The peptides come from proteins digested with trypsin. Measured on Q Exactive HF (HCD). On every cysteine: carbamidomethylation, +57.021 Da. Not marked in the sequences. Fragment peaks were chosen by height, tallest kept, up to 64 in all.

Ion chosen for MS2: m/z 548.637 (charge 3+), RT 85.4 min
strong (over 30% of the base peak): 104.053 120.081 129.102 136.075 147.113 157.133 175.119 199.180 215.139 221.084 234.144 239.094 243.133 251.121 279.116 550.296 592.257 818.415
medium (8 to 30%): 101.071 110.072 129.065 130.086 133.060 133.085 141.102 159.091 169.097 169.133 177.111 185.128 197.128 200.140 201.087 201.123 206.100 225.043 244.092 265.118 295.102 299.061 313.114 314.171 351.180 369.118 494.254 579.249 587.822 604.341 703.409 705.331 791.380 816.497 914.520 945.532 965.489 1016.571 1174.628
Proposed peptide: LIDQSAAEIVETAKR
ID confidence: 99%
Elemental formula: C70H122N20O25
Calculated monoisotopic mass: 1642.8890 Da
Intensity explained: 19%
Bonds covered: 7 of 14
Stretches of unproven order: L1-Q4, S5-A6, E11-K14
Marked peaks:
  101.07 imm(Q)
  175.12 y1
  199.18 a2
  587.82 y11^2+
  604.34 y5
  703.41 y6
  816.50 y7
  945.53 y8
  1016.57 y9
  1174.63 y11